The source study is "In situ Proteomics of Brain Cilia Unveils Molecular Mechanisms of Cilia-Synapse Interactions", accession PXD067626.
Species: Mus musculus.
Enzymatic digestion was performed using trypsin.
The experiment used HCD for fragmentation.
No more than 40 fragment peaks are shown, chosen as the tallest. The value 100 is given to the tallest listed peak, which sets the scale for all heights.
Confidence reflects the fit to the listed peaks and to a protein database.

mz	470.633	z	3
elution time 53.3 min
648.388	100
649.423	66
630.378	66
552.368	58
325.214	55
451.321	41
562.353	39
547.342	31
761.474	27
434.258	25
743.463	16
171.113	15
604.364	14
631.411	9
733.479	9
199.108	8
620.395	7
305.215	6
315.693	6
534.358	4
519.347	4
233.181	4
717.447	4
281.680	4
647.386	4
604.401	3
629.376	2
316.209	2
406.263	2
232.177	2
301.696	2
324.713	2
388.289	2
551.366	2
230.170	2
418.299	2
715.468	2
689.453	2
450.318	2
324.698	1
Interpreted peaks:
m/z 451.321: y1 +K[TMTpro]
m/z 552.368: y2 +T
m/z 649.423: y3 +P
m/z 325.214: y3(2+)
m/z 434.258: b1 +[TMTpro]-E
m/z 547.342: b2 +L
m/z 648.388: b3 +T
m/z 761.474: b4 +I
m/z 534.358: y2-H2O
m/z 631.411: y3-H2O
m/z 316.209: y3-H2O(2+)
m/z 630.378: b3-H2O
m/z 743.463: b4-H2O
m/z 406.263: a1
m/z 519.347: a2
m/z 620.395: a3
m/z 733.479: a4
m/z 171.113: internal-PT-CO
m/z 199.108: internal-PT
m/z 305.215: whole tag
Candidate: [TMTpro]-ELTIPTK[TMTpro] (0.99)
Mods: a TMTpro tag on the N-terminus and a TMTpro tag on K7
Bonds covered: 6 of 6
Protein match: Brefeldin A-inhibited guanine nucleotide-exchange protein 1 (Arfgef1, G3X9K3)
Species: Mus musculus